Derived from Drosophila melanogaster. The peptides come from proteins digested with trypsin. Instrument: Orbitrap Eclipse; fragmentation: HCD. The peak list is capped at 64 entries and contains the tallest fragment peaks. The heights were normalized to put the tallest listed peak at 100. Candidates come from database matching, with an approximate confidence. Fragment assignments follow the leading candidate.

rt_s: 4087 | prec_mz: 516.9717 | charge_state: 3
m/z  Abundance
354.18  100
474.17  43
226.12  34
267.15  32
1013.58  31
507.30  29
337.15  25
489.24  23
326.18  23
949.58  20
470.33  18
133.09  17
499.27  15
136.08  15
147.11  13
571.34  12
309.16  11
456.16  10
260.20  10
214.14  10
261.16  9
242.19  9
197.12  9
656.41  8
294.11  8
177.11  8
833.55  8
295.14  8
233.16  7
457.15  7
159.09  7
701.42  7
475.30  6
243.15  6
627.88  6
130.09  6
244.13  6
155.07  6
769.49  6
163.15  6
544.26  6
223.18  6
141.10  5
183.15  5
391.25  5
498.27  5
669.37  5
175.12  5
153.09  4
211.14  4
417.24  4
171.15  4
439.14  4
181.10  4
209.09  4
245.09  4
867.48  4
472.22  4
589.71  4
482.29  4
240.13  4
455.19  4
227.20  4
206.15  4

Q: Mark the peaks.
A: [(130.09, "y1-NH3"), (147.11, "y1"), (159.09, "imm(W)"), (242.19, "y2-H2O"), (260.20, "y2"), (267.15, "a2"), (295.14, "b2"), (470.33, "y4"), (475.30, "y8-CH4SO^2"), (507.30, "y8^2"), (544.26, "int PM[Oxidation]IW"), (571.34, "y9^2"), (627.88, "y10^2"), (656.41, "y5"), (701.42, "y11^2"), (769.49, "y6"), (949.58, "y8-CH4SO"), (1013.58, "y8")]

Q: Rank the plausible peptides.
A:
#1 FFLKPM[Oxidation]IWPLLK [near certain, 99%]

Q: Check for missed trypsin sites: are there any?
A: There are none.